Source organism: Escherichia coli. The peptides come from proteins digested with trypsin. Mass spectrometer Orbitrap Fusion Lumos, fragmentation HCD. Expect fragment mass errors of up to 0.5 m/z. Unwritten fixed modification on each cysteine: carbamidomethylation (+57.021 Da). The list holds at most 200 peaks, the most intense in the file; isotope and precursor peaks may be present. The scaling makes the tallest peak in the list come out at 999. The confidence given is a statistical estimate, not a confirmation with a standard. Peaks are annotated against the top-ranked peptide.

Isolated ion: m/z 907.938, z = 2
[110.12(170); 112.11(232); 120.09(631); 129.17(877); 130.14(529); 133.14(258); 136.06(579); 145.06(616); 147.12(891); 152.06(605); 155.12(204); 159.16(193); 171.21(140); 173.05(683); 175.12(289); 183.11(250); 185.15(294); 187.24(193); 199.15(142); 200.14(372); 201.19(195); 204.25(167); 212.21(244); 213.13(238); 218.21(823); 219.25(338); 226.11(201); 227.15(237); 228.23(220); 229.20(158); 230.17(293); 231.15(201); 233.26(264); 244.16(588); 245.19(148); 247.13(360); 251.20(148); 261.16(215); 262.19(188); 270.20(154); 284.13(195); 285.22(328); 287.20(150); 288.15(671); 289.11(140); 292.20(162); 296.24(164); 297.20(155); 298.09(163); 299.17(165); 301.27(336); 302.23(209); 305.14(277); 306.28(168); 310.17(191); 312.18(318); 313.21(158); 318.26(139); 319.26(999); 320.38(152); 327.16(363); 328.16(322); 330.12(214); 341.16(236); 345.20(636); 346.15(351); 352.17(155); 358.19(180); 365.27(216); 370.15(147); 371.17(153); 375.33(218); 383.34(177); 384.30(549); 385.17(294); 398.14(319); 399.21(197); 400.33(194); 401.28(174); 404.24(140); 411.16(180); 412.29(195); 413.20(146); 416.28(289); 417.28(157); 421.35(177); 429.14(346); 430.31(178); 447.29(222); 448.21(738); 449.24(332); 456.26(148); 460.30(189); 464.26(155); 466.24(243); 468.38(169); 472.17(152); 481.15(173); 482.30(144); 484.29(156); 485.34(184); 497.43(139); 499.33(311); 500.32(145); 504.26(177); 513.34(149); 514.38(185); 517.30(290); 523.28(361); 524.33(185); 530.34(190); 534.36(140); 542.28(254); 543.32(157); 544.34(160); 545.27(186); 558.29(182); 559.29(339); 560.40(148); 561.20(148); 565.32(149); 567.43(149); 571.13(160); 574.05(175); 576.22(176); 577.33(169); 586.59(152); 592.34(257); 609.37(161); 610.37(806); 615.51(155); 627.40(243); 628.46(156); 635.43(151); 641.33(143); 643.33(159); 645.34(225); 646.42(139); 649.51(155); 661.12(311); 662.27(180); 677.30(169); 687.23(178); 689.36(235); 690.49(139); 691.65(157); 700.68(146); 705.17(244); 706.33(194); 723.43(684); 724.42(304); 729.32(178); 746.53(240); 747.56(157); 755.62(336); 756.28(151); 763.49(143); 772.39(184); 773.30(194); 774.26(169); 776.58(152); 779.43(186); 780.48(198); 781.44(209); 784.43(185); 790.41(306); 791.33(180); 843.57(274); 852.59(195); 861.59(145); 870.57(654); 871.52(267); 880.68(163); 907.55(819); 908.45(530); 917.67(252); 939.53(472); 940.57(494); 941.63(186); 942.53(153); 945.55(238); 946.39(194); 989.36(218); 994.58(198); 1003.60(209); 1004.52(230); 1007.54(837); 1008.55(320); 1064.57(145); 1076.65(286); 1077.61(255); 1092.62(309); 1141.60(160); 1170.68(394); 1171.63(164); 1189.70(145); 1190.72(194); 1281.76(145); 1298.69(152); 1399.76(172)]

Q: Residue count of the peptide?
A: The peptide has 16 residues.

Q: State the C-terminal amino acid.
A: Lysine (K)

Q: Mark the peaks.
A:
* 147.12 = y1
* 218.21 = y2
* 319.26 = y3
* 466.24 = y4
* 523.28 = y5
* 610.37 = y6
* 723.43 = y7
* 870.57 = y8
* 1007.54 = y9
* 1170.68 = y10
* 1298.69 = y11
* 1399.76 = y12
* 173.05 = b2
* 288.15 = b3
* 416.28 = b4
* 517.30 = b5
* 645.34 = b6
* 1092.62 = b9
* 129.17 = y1-H2O
* 200.14 = y2-H2O
* 592.34 = y6-H2O
* 155.12 = b2-H2O
* 270.20 = b3-H2O
* 398.14 = b4-H2O
* 499.33 = b5-H2O
* 627.40 = b6-H2O
* 790.41 = b7-H2O
* 145.06 = a2
* 110.12 = imm. H
* 120.09 = imm. F
* 136.06 = imm. Y
* 724.42 = y7 isotope
* 871.52 = y8 isotope
* 1008.55 = y9 isotope
* 1171.63 = y10 isotope

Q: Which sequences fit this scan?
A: TADQTQYHFLSGFTAK, 99%

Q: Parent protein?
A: Phosphoenolpyruvate carboxykinase (ATP) (pckA, Q8X733), residues 375 to 390.